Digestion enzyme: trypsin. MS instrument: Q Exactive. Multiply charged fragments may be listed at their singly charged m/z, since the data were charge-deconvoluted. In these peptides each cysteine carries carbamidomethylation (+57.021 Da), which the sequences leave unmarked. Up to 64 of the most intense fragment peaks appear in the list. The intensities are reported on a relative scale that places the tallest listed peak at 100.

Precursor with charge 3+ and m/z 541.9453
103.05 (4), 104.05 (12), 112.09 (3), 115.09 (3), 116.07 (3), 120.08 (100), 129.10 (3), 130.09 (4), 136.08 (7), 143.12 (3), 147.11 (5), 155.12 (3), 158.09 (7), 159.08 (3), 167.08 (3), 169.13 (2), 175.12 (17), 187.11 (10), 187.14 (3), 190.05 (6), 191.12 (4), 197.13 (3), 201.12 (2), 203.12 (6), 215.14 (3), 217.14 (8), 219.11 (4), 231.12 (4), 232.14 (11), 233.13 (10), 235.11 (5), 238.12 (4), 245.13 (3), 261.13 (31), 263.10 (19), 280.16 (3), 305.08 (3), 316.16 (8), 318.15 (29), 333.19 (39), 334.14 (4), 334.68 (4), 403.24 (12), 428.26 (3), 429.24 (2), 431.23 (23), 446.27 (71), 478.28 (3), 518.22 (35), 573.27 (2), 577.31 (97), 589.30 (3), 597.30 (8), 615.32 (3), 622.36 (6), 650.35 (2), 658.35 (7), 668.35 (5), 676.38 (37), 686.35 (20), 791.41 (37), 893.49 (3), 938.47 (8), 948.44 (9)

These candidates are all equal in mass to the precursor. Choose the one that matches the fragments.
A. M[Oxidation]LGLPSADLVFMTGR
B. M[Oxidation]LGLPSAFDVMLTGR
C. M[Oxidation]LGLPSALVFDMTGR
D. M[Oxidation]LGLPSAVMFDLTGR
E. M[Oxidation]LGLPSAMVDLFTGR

B

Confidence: 0.99
Fragment assignments:
m/z 175.12: y1
m/z 232.14: y2
m/z 333.19: y3
m/z 446.27: y4
m/z 577.31: y5
m/z 676.38: y6
m/z 791.41: y7
m/z 938.47: y8
m/z 597.30: y11^2+
m/z 261.13: b2
m/z 318.15: b3
m/z 431.23: b4
m/z 615.32: b6
m/z 686.35: b7
m/z 948.44: b9
m/z 158.09: y1-17
m/z 316.16: y3-17
m/z 428.26: y4-18
m/z 429.24: y4-17
m/z 280.16: y5-18^2+
m/z 197.13: b2-64
m/z 622.36: b7-64
m/z 668.35: b7-18
m/z 233.13: a2
m/z 403.24: a4
m/z 658.35: a7
m/z 159.08: internal SA
m/z 187.14: internal LT-28
m/z 191.12: internal AF-28
m/z 203.12: internal VM-28
m/z 215.14: internal LT
m/z 217.14: internal ML-28
m/z 219.11: internal AF
m/z 231.12: internal VM
m/z 235.11: internal FD-28
m/z 245.13: internal ML
m/z 263.10: internal FD
m/z 334.14: internal AFD
m/z 518.22: internal PSAFD
m/z 104.05: immonium M
m/z 112.09: immonium R-17
m/z 120.08: immonium F